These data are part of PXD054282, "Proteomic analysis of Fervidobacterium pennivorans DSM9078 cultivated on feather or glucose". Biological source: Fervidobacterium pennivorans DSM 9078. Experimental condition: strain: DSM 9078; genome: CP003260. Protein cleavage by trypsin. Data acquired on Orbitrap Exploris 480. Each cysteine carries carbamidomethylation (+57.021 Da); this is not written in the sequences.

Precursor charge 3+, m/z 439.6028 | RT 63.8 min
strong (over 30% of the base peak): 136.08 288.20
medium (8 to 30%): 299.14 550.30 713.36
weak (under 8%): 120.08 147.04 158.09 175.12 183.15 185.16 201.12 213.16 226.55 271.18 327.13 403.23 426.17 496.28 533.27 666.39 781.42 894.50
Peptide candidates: {"VLLPLDTYVKR": "high"}
Molecular formula: C62H105N15O16; Theoretical neutral mass: 1315.7864 Da; Error: +0.2 ppm; Explained intensity: 46%; Backbone bonds with an ion: 6 of 10; From protein: Carbohydrate ABC transporter substrate-binding protein, CUT1 family (Ferpe_1601, H9UDR7); Taxon: Fervidobacterium pennivorans; Precursor neutral mass: 1315.787 Da; Specificity: one end was not made by the enzyme; Residues whose order the peaks leave open: V1-L2, T7-K10
Fragment assignments:
Y immonium	136.08
y1-NH3	158.09
y1	175.12
a2	185.16
b2	213.16
y8(2+)	496.28
y5	666.39
y6	781.42
y7	894.50